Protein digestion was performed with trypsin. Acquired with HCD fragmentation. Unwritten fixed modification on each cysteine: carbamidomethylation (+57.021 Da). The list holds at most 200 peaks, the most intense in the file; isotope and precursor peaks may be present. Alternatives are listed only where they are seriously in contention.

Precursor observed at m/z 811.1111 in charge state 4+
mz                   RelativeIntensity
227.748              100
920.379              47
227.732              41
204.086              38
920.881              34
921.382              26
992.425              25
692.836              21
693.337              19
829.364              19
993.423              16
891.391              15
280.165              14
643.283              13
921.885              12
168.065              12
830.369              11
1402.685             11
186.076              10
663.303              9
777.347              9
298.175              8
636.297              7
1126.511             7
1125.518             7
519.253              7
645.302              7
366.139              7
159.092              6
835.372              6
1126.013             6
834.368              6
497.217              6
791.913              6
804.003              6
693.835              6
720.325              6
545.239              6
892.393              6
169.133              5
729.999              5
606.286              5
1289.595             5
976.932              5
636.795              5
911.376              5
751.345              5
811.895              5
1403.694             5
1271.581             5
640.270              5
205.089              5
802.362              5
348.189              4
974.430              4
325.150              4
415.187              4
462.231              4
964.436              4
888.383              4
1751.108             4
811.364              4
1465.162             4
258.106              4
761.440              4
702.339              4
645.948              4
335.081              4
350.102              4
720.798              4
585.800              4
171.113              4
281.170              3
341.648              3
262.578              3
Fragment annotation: y4 348.189, y6 462.231, y7 519.253, y8 606.286, y9 663.303, y10 720.325, y11 777.347, y12 834.368, y13 891.391, y20^2+ 720.798, y25^2+ 920.379, y26^2+ 976.932, y29^2+ 1125.518, b5 643.283, b6 829.364, b6^2+ 415.187, b7 992.425, b8^2+ 545.239, b10 1289.595, b10^2+ 645.302, b11 1402.685, y25-CH4SO^2+ 888.383, y25-H2O^2+ 911.376, b4-H2O 497.217, b7-H2O 974.430, b10-H2O 1271.581, b10-H2O^2+ 636.297, b11-H2O^2+ 692.836, b18-H2O^2+ 964.436, int. EQ 258.106, int. PVT-H2O 280.165, int. PVT 298.175, immonium W 159.092, int. PVT-H2O M+1 281.170, b10-H2O^2+ M+1 636.795, b11-H2O^2+ M+1 693.337, b11-H2O^2+ M+2 693.835, b6 M+1 830.369, y12 M+1 835.372, y13 M+1 892.393, y25^2+ M+1 920.881, y25^2+ M+2 921.382, y25^2+ M+3 921.885, b7 M+1 993.423, y29^2+ M+1 1126.013, y29^2+ M+2 1126.511, b11 M+1 1403.694
Best candidate: HFTEQWYPVTLPTGSGGSGGM[+15.9949]GSGGGGGSGGGSGGK
ID confidence: 0.90
PTMs: oxidation on M21
Error: -0.4 ppm
Matched intensity: 61%
Bond coverage: 16 of 35
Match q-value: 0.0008
Precursor neutral mass: 3240.415 Da
Order not shown by the fragments: H1-Q5, V9-T10, P12-G16, G17-S23, S33-K36